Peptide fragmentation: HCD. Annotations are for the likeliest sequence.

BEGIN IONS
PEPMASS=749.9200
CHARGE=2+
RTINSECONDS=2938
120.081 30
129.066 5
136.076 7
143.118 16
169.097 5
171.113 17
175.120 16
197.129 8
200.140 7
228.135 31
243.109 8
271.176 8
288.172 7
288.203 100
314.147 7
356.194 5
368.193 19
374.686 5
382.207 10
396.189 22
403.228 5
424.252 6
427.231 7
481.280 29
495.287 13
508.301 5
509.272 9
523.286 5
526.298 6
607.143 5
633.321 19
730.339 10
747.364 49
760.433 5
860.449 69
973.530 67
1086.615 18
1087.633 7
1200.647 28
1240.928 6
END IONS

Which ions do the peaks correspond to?
m/z 175.120: y1 +R
m/z 288.203: y2 +L
m/z 403.228: y3 +D
m/z 633.321: y5 +TE
m/z 747.364: y6 +N
m/z 860.449: y7 +L
m/z 973.530: y8 +L
m/z 1086.615: y9 +L
m/z 1200.647: y10 +N
m/z 171.113: b2 +VA
m/z 228.135: b3 +G
m/z 526.298: b6 +ANL
m/z 271.176: y2-NH3
m/z 730.339: y6-NH3
m/z 396.189: b5-NH3
m/z 509.272: b6-NH3
m/z 143.118: a2
m/z 200.140: a3
m/z 129.066: AG internal
m/z 243.109: GAN internal
m/z 314.147: AGAN internal
m/z 356.194: GANL internal

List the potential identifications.
* VAGANLLLNTEDLR, probability 90%

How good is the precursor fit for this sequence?
By calculation the m/z is 749.9148, which means an error of +6.9 ppm.